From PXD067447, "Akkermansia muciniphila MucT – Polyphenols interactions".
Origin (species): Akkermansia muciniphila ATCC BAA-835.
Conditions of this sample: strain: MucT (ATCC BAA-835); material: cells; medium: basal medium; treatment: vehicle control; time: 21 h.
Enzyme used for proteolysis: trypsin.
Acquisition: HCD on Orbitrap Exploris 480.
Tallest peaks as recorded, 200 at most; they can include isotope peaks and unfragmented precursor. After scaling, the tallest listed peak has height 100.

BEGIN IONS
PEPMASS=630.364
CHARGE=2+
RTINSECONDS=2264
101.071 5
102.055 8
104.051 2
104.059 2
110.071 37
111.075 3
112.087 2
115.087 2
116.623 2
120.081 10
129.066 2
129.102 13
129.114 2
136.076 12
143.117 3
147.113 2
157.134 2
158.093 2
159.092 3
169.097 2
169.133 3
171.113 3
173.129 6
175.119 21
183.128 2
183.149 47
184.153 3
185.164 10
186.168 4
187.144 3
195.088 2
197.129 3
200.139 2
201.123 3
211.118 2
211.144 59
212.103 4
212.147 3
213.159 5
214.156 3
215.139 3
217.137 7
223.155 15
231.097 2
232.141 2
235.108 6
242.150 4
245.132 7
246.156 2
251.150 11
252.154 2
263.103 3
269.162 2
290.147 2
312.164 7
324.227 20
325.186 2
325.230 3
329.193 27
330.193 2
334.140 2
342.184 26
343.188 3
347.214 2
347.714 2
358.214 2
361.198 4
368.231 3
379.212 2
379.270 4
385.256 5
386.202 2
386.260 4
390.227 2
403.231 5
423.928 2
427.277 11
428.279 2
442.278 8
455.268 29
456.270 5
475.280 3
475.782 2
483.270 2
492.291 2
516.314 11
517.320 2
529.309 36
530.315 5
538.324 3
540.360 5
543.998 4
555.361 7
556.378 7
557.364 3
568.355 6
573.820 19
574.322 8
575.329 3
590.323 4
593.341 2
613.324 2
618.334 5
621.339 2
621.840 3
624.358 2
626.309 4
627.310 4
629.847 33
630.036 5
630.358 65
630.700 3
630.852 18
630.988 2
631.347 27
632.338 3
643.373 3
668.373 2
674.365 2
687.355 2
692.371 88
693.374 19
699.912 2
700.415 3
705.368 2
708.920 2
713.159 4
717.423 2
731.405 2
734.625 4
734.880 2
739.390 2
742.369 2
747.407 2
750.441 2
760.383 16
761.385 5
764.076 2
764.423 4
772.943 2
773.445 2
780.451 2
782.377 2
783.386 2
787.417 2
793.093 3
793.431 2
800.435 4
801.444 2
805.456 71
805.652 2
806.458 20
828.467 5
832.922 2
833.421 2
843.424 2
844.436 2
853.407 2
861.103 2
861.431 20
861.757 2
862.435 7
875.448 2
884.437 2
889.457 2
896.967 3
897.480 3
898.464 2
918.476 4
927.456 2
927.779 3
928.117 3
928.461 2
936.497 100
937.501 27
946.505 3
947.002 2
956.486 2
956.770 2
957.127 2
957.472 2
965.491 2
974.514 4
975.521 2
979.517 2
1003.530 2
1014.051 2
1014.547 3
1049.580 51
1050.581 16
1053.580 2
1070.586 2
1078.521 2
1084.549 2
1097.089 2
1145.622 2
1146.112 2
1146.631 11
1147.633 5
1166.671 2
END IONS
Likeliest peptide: LPIMLYSIPGR
Confidence: 0.99
Calculated monoisotopic mass: 1258.7108 Da
Explained intensity: 60%
Cleavages seen: 10 of 10
Source protein: 4-hydroxy-tetrahydrodipicolinate synthase (dapA, B2UMF2)
Position in protein: 128-138
Observed mass: 1258.713 Da
Residues whose order the peaks leave open: none
Fragment annotation: 175.119 y1, 232.141 y2, 329.193 y3, 442.278 y4, 529.309 y5, 692.371 y6, 805.456 y7, 403.231 y7++, 936.497 y8, 1049.580 y9, 1146.631 y10, 573.820 y10++, 211.144 b2, 324.227 b3, 455.268 b4, 568.355 b5, 158.093 y1-NH3, 312.164 y3-NH3, 674.365 y6-H2O, 800.435 b7-H2O, 183.149 a2, 427.277 a4, 540.360 a5, 630.358 p++, 173.129 internal SI-CO, 201.123 internal SI, 217.137 internal IM-CO, 245.132 internal IM, 342.184 internal PIM, 358.214 internal IML, 618.334 internal PIMLY, 705.368 internal PIMLYS, 104.051 immonium M, 112.087 immonium R-NH3, 129.114 immonium R, 136.076 immonium Y, 184.153 a2 13C, 212.147 b2 13C, 325.230 b3 13C, 330.193 y3 13C, 343.188 internal PIM 13C, 428.279 a4 13C, 456.270 b4 13C, 530.315 y5 13C, 574.322 y10++ 13C, 693.374 y6 13C, 801.444 b7-H2O 13C, 806.458 y7 13C, 937.501 y8 13C, 1050.581 y9 13C, 1147.633 y10 13C
Further peaks fit a co-eluting peptide: HIQLTLSRPKLEQLTEDLLDR (4+), giving 251.150 b2, 290.147 y2, 492.291 b4, 516.314 y4, 593.341 b5, 760.383 y6, 861.431 y7, 974.514 y8